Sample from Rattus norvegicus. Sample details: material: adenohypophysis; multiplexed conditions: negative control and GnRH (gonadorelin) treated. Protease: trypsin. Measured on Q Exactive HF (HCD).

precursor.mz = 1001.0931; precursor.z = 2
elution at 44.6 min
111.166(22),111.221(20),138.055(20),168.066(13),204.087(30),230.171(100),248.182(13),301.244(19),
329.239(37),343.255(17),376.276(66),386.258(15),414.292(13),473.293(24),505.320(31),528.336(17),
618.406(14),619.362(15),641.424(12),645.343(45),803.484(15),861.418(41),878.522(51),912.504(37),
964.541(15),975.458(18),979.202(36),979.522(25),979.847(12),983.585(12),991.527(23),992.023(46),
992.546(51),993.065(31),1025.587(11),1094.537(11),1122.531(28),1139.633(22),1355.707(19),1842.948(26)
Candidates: {"(tmt)-LANLTQSQIALNEK(tmt)": "99%"}
Modifications: a TMT 6/10/11-plex tag on the N-terminus and a TMT 6/10/11-plex tag on K14; Mass error: +2.2 ppm; Backbone bonds with an ion: 8 of 13; Species: Rattus norvegicus; Measured neutral mass: 2000.172 Da; Termini: one end was not made by the enzyme; Order not fixed by the main ion series: T5-I9, A10-L11
Peaks accounted for: 230.171 tag ion | 343.255 b1 | 376.276 y1 | 414.292 b2 | 505.320 y2 | 528.336 b3 | 619.362 y3 | 641.424 b4 | 803.484 y5